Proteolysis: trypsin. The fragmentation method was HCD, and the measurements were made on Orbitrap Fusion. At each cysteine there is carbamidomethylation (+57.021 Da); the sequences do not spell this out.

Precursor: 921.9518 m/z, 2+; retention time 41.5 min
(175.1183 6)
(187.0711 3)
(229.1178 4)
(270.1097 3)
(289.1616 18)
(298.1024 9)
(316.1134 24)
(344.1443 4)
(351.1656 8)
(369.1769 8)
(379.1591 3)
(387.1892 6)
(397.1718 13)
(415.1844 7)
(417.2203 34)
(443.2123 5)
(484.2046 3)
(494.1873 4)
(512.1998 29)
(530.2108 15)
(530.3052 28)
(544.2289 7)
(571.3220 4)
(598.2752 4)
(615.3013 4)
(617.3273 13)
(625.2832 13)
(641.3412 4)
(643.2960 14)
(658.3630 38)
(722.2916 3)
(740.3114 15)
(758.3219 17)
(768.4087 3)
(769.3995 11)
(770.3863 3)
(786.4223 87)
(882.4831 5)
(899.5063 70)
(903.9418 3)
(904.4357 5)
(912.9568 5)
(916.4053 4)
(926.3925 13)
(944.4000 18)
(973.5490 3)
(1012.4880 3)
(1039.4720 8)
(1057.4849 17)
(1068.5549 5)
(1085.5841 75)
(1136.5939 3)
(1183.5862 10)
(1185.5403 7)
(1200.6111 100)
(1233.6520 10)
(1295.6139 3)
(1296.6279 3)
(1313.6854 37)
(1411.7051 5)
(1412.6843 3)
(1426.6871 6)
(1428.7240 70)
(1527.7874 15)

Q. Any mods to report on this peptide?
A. No reportable modification.

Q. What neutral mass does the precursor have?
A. The calculation (m/z − 1.00728) × 2 returns 1841.889 Da.

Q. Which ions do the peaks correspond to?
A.
175.1183,y1
289.1616,y2
417.2203,y3
530.3052,y4
658.3630,y5
786.4223,y6
899.5063,y7
1085.5841,y8
1200.6111,y9
1313.6854,y10
1428.7240,y11
1527.7874,y12
187.0711,b2
316.1134,b3
415.1844,b4
530.2108,b5
643.2960,b6
758.3219,b7
944.4000,b8
1057.4849,b9
1185.5403,b10
1426.6871,b12
641.3412,y5-NH3
769.3995,y6-NH3
882.4831,y7-NH3
1068.5549,y8-NH3
1183.5862,y9-NH3
1411.7051,y11-NH3
298.1024,b3-H2O
397.1718,b4-H2O
512.1998,b5-H2O
625.2832,b6-H2O
740.3114,b7-H2O
926.3925,b8-H2O
1039.4720,b9-H2O
387.1892,a4
615.3013,a6
916.4053,a8
229.1178,int EV
344.1443,int EVD
443.2123,int VDLD

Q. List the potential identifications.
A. EGEVDLDWLQQLQNR
Probability: 0.99

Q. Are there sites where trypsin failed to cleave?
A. None were missed.

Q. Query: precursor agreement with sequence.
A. The error is -0.9 ppm, given a calculated m/z of 921.9527.

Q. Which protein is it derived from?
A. Uncharacterized protein (FEAC_07270, A0A0D8FYP2), residues 40 to 54.

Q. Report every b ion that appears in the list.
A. b2, b3, b4, b5, b6, b7, b8, b9, b10 and b12.